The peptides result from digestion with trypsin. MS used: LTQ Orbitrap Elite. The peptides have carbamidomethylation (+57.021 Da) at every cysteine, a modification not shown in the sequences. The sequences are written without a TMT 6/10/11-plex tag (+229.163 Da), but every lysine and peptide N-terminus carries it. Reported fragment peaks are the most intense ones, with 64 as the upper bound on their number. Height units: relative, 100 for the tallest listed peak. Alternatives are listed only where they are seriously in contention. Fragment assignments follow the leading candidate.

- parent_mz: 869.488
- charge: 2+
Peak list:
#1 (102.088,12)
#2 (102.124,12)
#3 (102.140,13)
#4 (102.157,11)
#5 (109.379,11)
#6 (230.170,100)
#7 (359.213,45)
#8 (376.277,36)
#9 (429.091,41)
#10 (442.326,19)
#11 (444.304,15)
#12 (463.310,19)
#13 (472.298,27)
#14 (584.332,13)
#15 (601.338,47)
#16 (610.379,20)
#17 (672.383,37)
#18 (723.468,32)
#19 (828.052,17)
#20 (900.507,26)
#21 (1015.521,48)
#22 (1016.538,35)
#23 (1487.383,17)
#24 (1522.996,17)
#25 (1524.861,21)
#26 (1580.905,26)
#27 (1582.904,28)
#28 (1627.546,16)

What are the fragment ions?
whole tag 230.170, b7+ 1015.521, b3+ 601.338, b1+ 359.213, b4+ 672.383, y1+ 376.277, y4+ 723.468, b2+ 472.298, y3+ 610.379, y2+ 463.310, a2+ 444.304

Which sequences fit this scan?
{"ELEALDDIFSK": 0.99}

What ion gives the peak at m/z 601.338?
At m/z 601.338 the ion is b3+, which denotes the first 3 residues (ELE), charge 1+.

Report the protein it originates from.
Neudesin (Nenf, Q6IUR5), residues 120 to 130.

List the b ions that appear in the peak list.
b1, b2, b3, b4 and b7.